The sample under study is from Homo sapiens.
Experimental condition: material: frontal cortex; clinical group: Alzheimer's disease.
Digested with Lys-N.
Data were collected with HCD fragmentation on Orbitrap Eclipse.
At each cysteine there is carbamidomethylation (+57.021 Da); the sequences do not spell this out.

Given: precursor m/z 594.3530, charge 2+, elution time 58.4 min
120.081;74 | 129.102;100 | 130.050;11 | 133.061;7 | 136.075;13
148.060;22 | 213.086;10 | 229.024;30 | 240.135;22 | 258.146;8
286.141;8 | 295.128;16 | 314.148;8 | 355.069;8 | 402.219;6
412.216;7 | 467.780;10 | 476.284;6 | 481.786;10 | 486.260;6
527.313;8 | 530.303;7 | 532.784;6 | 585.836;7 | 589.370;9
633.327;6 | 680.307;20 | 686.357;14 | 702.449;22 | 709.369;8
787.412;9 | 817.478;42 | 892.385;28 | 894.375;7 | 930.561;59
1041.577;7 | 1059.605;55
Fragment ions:
b2-H2O: 240.135
b2: 258.146
y4: 476.284
b4: 486.260
y9++: 530.303
p-NH3++: 585.836
y5: 589.370
y6: 702.449
y7: 817.478
y8: 930.561
y9: 1059.605
Putative IDs:
1. KEIDLLRTTV - 99%
PTMs: none
Backbone bonds with an ion: 6 of 9